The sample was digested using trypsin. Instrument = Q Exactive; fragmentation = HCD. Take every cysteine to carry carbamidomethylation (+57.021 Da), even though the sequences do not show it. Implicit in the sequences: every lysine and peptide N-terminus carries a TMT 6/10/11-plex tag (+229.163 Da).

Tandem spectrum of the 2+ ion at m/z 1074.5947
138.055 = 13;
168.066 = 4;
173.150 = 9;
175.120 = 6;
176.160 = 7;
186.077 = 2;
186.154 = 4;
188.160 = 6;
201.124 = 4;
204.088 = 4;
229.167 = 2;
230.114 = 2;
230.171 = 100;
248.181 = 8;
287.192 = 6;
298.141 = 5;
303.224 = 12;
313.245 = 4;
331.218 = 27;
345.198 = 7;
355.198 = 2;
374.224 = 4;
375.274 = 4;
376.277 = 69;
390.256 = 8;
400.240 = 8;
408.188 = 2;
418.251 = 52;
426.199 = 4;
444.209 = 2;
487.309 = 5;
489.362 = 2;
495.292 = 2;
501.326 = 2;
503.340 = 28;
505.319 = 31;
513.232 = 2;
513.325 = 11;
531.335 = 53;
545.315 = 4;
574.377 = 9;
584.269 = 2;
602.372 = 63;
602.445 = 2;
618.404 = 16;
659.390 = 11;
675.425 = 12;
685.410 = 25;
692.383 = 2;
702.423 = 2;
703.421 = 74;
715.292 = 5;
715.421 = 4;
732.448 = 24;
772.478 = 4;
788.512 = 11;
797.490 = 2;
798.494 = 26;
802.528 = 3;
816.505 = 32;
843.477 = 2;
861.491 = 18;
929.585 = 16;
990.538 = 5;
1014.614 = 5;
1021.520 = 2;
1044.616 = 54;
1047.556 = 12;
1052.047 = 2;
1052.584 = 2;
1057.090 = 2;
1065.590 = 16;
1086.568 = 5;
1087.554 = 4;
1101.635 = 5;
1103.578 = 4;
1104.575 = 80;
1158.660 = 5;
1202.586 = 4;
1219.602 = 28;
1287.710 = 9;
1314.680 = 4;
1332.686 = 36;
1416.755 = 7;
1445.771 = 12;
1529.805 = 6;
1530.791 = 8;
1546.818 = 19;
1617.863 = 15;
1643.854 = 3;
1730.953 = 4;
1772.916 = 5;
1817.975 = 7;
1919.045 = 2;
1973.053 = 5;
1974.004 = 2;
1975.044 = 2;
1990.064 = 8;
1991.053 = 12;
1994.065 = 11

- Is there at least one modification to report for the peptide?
  None.

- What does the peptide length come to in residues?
  It contains 16 residues.

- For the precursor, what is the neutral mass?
  2147.175 Da, found by subtracting 1.00728 from the m/z and multiplying the difference by 2.

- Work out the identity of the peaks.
  SL internal 201.124, whole tag 230.171, a1 303.224, b1 331.218, y1 376.277, a2 390.256, b2-H2O 400.240, b2 418.251, y2-H2O 487.309, a3 503.340, y2 505.319, b3-H2O 513.325, b3 531.335, a4 574.377, b4 602.372, y3 618.404, a5 675.425, b5-H2O 685.410, b5 703.421, y4-NH3 715.421, y4 732.448, a6 788.512, b6-H2O 798.494, b6 816.505, y5-H2O 843.477, y5 861.491, b7 929.585, y6 990.538, b8 1044.616, y7 1047.556, p-H2O 2+ 1065.590, y8-H2O 1086.568, y8-NH3 1087.554, b9 1101.635, y8 1104.575, b10 1158.660, y9-NH3 1202.586, y9 1219.602, b11 1287.710, y10-H2O 1314.680, y10 1332.686, b12 1416.755, y11 1445.771, y12-NH3 1529.805, b13 1530.791, y12 1546.818, y13 1617.863, y14 1730.953, b15 1772.916, y15 1817.975

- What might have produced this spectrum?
  #1 TSLATILDGGEENLEK - very high

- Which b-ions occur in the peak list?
  b1, b2, b3, b4, b5, b6, b7, b8, b9, b10, b11, b12, b13 and b15.

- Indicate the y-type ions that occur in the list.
  y1, y2, y3, y4, y5, y6, y7, y8, y9, y10, y11, y12, y13, y14 and y15.

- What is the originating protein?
  Negative elongation factor C/D (NELFCD, Q8IXH7), residues 207 to 222.